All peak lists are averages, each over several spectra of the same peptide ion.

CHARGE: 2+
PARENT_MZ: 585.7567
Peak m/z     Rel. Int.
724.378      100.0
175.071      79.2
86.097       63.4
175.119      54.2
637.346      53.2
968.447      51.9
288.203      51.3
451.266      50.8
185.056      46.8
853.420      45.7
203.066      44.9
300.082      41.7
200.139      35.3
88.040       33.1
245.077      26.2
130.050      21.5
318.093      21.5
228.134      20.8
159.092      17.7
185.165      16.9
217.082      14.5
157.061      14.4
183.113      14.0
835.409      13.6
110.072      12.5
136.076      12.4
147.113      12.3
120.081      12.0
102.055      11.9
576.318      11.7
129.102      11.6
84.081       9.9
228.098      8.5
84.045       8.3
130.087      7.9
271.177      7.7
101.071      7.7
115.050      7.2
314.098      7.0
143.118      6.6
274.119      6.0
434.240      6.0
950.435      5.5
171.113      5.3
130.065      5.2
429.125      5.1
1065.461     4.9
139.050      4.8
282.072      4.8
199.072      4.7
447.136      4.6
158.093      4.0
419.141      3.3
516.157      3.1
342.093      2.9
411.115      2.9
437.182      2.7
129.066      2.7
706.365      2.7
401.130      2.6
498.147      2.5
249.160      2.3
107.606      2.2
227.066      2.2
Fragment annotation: y1 175.12 | y2 288.20 | y3 451.27 | y4 637.35 | y5 724.38 | y6 853.42 | y7 968.45 | b2 203.07 | b3 318.09 | b4 447.14 | y1-NH3 158.09 | y2-NH3 271.18 | y3-NH3 434.24 | y5-H2O 706.37 | y6-H2O 835.41 | y7-H2O 950.44 | b2-H2O 185.06 | b3-H2O 300.08 | b4-H2O 429.13 | b5-H2O 516.16 | a1 88.04 | a2 175.07 | a4 419.14 | int ES-H2O 199.07 | int ES 217.08 | int DE-H2O 227.07 | int DE 245.08 | int SW 274.12 | int SWY 437.18 | immonium E-H2O 84.05 | immonium L/I 86.10 | immonium E 102.06 | immonium Y 136.08 | immonium W 159.09
Possible peptides:
* DSDESWYLR (99%)
Chemical formula: C51H71N13O19 | Backbone bonds with an ion: 7 of 8 | Source protein: Antigen 43 (flu, P39180) | Location: 693-701 | Taxon: Escherichia coli | Residues whose order the peaks leave open: D1-S2

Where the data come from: Species of origin: Escherichia coli. Frag. method: HCD.